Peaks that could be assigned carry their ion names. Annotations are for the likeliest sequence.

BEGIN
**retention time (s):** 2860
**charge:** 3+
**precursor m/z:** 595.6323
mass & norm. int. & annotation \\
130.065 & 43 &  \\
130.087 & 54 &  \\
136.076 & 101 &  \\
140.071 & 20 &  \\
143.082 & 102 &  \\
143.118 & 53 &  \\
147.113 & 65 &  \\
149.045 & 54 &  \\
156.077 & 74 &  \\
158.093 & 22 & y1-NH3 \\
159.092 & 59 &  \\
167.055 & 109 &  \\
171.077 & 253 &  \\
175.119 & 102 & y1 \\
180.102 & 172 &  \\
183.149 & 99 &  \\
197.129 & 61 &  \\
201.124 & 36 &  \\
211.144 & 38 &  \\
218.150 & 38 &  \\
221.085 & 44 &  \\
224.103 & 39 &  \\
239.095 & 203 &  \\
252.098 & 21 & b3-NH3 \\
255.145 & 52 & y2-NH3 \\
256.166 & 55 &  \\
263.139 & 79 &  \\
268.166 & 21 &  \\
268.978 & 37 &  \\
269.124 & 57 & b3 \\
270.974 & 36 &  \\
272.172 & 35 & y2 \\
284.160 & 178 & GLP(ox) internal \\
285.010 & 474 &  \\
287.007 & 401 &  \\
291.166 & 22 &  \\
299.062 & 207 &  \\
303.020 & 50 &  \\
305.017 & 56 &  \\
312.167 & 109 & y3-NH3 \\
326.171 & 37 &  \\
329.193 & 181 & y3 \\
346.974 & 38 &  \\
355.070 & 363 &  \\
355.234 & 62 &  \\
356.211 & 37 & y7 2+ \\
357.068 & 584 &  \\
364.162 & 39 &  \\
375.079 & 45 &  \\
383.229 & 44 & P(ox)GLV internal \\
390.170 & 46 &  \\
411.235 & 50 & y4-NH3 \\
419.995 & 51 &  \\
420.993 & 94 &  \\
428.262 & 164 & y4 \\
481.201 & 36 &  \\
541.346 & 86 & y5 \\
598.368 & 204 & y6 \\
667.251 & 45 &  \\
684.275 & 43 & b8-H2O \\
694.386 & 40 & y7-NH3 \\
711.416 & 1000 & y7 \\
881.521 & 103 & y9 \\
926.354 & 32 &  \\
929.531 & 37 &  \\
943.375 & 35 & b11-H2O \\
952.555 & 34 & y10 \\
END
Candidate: NGPMGTSGMAGLP(ox)GLVGPR (prob. 99%)
Elemental formula: C74H125N23O24S2
Calculated mass: 1783.8709 Da
Error: +2.3 ppm
Explained intensity: 36%
Bonds covered: 10 of 18
Order not fixed by the main ion series: N1-P3, M4-M9, G11-L12

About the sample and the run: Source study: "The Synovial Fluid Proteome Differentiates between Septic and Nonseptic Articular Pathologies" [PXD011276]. The origin of the sample is Equus caballus. The sample: material: synovial fluid; health: osteochondrosis; extract: ProteoMiner low-abundance protein enrichment, on-bead tryptic digest. Cleaved with trypsin. Acquired on Q Exactive.